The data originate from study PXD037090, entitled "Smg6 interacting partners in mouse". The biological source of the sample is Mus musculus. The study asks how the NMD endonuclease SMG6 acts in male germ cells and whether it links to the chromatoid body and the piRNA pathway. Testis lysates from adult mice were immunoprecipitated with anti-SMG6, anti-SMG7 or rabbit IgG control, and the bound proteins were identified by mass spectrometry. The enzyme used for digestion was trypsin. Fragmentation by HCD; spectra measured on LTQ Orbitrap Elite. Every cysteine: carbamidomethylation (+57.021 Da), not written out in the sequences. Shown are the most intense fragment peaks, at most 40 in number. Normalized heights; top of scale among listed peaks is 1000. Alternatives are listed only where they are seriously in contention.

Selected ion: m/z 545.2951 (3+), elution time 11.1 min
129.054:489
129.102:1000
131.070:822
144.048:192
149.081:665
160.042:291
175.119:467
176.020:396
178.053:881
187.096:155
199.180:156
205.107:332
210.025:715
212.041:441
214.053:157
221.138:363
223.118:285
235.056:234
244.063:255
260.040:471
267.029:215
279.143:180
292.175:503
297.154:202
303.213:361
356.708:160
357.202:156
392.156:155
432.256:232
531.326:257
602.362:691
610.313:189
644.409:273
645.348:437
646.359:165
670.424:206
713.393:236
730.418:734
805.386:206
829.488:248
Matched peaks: 175.12 -> y1; 303.21 -> y2; 432.26 -> y3; 531.33 -> y4; 602.36 -> y5; 730.42 -> y6; 829.49 -> y7; 805.39 -> b7; 713.39 -> y6-NH3; 356.71 -> y6-H2O^2; 357.20 -> y6-NH3^2
Best candidate: SSKLCTQVQAVEKR - 99%
Mods: only the fixed ones | Molecular formula: C67H120N22O23S | Calculated mass: 1632.8617 Da | Precursor mass error: +1.1 ppm | Bonds covered: 7 of 13 | Stretches of unproven order: S1-Q7